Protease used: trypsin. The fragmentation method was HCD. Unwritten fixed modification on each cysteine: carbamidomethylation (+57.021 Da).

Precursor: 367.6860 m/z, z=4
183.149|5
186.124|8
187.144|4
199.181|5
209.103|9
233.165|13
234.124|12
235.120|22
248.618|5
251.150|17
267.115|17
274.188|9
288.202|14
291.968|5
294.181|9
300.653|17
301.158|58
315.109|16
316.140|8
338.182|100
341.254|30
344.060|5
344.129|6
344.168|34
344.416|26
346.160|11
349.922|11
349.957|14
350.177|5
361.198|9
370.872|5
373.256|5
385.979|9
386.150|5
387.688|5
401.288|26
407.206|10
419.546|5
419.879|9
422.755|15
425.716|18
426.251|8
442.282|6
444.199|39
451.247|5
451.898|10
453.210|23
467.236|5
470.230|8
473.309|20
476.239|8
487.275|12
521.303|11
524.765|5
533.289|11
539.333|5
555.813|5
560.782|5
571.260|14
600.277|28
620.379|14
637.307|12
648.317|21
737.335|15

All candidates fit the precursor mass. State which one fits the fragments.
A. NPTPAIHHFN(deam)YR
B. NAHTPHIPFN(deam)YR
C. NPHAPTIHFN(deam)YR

Option C.

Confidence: secure
Interpreted peaks:
300.653 b6-18^2+
338.182 y2
350.177 y8^3+
407.206 internal HAPT
419.546 y10^3+
425.716 y6^2+
451.898 y11^3+
453.210 y3
467.236 y7-18^2+
476.239 y7^2+
524.765 y8^2+
600.277 y4
737.335 y5